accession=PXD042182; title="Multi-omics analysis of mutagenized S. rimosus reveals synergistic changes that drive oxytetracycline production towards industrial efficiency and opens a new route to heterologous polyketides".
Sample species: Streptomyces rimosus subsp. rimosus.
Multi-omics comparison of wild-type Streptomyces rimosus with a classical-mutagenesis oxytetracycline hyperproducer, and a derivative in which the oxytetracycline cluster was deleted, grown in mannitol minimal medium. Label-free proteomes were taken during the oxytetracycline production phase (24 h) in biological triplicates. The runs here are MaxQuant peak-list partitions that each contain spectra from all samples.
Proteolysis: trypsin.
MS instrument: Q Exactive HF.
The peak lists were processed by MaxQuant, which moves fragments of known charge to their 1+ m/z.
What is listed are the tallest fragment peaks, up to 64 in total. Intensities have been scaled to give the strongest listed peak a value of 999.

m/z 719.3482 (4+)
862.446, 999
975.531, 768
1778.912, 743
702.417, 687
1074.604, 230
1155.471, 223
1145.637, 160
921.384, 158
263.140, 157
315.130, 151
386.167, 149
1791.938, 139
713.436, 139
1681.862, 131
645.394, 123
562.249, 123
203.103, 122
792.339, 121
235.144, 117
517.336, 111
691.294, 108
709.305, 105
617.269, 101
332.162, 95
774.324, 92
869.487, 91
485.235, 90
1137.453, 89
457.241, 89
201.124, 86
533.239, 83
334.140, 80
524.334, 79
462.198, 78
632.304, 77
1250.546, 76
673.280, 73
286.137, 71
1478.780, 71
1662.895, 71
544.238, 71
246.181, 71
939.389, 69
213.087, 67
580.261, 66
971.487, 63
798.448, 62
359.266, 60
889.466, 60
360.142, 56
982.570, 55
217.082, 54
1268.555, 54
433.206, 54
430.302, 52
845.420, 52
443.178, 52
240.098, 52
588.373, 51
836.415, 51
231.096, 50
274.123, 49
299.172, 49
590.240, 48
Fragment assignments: 203.10 is b2, 213.09 is int TE-H2O, 217.08 is int TD, 231.10 is int TE, 246.18 is y2, 274.12 is int LC[+57.0215], 299.17 is int QAV, 315.13 is int GEQ, 332.16 is b3-H2O, 334.14 is int FGE, 359.27 is y3, 360.14 is int TEE, 386.17 is int GEQA, 430.30 is y4, 433.21 is b4-H2O, 462.20 is int FGEQ, 517.34 is y5, 562.25 is b5-H2O, 580.26 is b5, 588.37 is y6, 645.39 is y7, 691.29 is b6-H2O, 702.42 is y8, 709.31 is b6, 792.34 is b7-H2O, 845.42 is y9-NH3, 862.45 is y9, 921.38 is b8-H2O, 939.39 is b8, 975.53 is y10, 1074.60 is y11, 1137.45 is b10-H2O, 1145.64 is y12, 1155.47 is b10, 1250.55 is b11-H2O, 1268.56 is b11
Assignment: TTFTEETETDLFGEQAVLC[+57.0215]GGASALVK
Estimated confidence: confident
Molecular formula: C124H196N30O46S
Precursor error: -0.1 ppm
Protein match: Ketol-acid reductoisomerase (NADP(+)) (ilvC, A0ABY3YYL1)
Protein positions: 182-208
Species: Streptomyces rimosus
Measured neutral mass: 2873.364 Da